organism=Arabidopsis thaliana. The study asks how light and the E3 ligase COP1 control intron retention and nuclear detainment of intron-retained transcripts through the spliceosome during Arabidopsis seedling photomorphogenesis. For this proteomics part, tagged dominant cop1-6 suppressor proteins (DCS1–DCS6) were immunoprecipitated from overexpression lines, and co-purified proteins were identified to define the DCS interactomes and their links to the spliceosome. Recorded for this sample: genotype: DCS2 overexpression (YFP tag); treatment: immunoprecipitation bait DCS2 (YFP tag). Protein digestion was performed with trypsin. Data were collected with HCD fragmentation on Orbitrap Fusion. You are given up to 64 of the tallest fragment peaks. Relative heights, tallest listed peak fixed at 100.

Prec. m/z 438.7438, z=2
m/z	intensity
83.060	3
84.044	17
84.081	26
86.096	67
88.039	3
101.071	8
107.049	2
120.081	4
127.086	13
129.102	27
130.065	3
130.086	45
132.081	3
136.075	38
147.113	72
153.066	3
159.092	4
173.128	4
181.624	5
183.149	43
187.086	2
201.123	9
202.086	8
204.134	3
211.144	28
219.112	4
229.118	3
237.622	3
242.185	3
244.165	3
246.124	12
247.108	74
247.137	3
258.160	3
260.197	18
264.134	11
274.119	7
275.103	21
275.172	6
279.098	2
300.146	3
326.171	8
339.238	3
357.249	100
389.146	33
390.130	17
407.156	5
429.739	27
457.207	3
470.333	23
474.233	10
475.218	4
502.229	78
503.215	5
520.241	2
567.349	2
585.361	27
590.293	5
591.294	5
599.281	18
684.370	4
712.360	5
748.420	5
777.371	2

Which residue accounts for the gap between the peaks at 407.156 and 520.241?
A gap of 113.085 fits leucine or isoleucine (L/I), residue mass 113.084.

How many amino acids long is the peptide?
Residues: 7.

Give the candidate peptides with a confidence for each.
QYDLPIK, probability 99%

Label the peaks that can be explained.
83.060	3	unassigned
84.044	17	immonium Q-17
84.081	26	immonium K-17
86.096	67	immonium L/I
88.039	3	immonium D
101.071	8	a1
107.049	2	unassigned
120.081	4	unassigned
127.086	13	unassigned
129.102	27	y1-18
130.065	3	unassigned
130.086	45	y1-17
132.081	3	unassigned
136.075	38	immonium Y
147.113	72	y1
153.066	3	unassigned
159.092	4	unassigned
173.128	4	unassigned
181.624	5	unassigned
183.149	43	int(LP-28)
187.086	2	unassigned
201.123	9	int(DL-28)
202.086	8	unassigned
204.134	3	unassigned
211.144	28	int(LP)
219.112	4	unassigned
229.118	3	int(DL)
237.622	3	unassigned
242.185	3	y2-18
244.165	3	unassigned
246.124	12	unassigned
247.108	74	unassigned
247.137	3	unassigned
258.160	3	unassigned
260.197	18	y2
264.134	11	a2
274.119	7	b2-18
275.103	21	b2-17
275.172	6	unassigned
279.098	2	int(YD)
300.146	3	unassigned
326.171	8	int(DLP)
339.238	3	y3-18
357.249	100	y3
389.146	33	b3-18
390.130	17	b3-17
407.156	5	b3
429.739	27	prec-18^2+
457.207	3	unassigned
470.333	23	y4
474.233	10	unassigned
475.218	4	unassigned
502.229	78	b4-18
503.215	5	b4-17
520.241	2	b4
567.349	2	y5-18
585.361	27	y5
590.293	5	unassigned
591.294	5	unassigned
599.281	18	b5-18
684.370	4	unassigned
712.360	5	b6-18
748.420	5	y6
777.371	2	unassigned

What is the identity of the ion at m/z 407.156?
The ion b3 accounts for m/z 407.156: the first 3 residues (QYD), charge 1+.

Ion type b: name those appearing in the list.
b3 and b4.

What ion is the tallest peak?
The peak at m/z 357.249 belongs to y3, i.e. the last 3 residues (PIK), charge 1+.